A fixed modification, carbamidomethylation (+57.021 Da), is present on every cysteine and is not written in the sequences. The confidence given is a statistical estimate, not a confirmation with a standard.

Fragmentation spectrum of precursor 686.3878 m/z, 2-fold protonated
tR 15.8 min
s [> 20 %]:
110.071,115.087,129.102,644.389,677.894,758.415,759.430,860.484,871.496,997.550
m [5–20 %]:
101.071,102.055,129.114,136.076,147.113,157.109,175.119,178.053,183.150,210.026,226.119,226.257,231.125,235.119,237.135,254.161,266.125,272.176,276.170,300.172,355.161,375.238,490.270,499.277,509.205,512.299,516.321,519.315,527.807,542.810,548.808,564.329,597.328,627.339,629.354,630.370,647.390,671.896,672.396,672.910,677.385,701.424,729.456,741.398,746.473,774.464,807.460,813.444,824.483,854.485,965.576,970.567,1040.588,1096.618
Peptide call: FKVHTDGVLTVR
Posterior probability: 98%
Could also be: none close
Monoisotopic mass: 1370.7670 Da | Mass error: -4.4 ppm | Intensity explained: 30% | Measured neutral mass: 1370.761 Da | Stretches of unproven order: F1-K2, D6-L9, T10-V11
Fragment ions: y1+ (175.119), y7+ (759.430), y8+ (860.484), y10+ (1096.618), y10++ (548.808), b2+ (276.170), b3+ (375.238), b4+ (512.299), b9+ (997.550), b9++ (499.277), y1-H2O+ (157.109), b9-H2O++ (490.270), precursor-H2O++ (677.385), imm. H (110.071), imm. R (129.114)

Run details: Proteins were subjected to digestion with trypsin. The experiment used Orbitrap Exploris 480 as its mass spectrometer.